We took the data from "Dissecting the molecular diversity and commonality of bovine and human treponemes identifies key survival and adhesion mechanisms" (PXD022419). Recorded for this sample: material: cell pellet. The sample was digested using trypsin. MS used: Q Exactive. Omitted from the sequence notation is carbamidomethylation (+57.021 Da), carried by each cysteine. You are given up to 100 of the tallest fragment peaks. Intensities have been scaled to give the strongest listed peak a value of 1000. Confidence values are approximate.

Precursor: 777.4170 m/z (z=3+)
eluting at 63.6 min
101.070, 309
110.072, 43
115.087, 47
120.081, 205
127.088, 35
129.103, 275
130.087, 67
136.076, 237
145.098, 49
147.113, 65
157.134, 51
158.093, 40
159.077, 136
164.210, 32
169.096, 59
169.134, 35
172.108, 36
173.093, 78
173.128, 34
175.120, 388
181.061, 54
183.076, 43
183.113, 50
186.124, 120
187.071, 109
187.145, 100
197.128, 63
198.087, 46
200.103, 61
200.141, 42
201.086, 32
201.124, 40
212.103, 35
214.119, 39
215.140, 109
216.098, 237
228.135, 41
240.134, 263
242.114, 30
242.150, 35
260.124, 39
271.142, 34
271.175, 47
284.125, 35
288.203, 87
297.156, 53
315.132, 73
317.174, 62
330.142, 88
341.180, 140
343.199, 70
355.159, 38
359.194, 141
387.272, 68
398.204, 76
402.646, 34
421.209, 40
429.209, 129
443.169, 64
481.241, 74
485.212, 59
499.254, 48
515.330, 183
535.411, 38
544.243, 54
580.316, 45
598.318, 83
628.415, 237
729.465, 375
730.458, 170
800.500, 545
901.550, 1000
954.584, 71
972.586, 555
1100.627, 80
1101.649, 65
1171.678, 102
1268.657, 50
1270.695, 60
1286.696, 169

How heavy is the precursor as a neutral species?
Using (m/z − 1.00728) × 3, the mass is 2329.229 Da.

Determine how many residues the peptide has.
The peptide is 23 residues long.

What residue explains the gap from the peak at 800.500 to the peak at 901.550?
The step is 101.050; threonine (T) has residue mass 101.048 and matches it.

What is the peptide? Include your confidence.
GSLTGTVSQNVDAQATATLQVLR
Confidence: almost certain
Alternative assignments: n/a

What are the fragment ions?
  101.070 Q immonium
  145.098 AT-CO internal
  158.093 y(1)-NH3+
  159.077 TG internal
  172.108 AQ-CO internal
  173.093 AT internal
  173.128 SL-CO internal
  175.120 y(1)+
  183.113 SL-H2O internal
  186.124 NV-CO internal
  187.071 DA internal
  187.145 LT-CO internal
  197.128 LT-H2O internal
  198.087 SQ-H2O internal
  200.103 AQ internal
  200.141 QV-CO internal
  201.124 SL internal
  214.119 NV internal
  215.140 LT internal
  216.098 SQ internal
  228.135 QV internal
  240.134 b(3)-H2O+
  242.114 TGT-H2O internal
  242.150 LQ internal
  260.124 TGT internal
  271.142 AQA internal
  271.175 y(2)-NH3+
  288.203 y(2)+
  315.132 DAQ internal
  330.142 SQN internal
  341.180 b(4)-H2O+
  343.199 TLQ internal
  359.194 b(4)+
  387.272 y(3)+
  398.204 b(5)-H2O+
  429.209 VSQN internal
  499.254 b(6)-H2O+
  515.330 y(4)+
  598.318 b(7)-H2O+
  628.415 y(5)+
  729.465 y(6)+
  800.500 y(7)+
  901.550 y(8)+
  954.584 y(9)-H2O+
  972.586 y(9)+
  1171.678 y(11)+

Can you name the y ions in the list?
y1, y2, y3, y4, y5, y6, y7, y8, y9 and y11.

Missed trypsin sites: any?
Zero.

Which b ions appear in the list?
b4.

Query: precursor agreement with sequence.
m/z calculated: 777.4152. Resulting error: +2.3 ppm.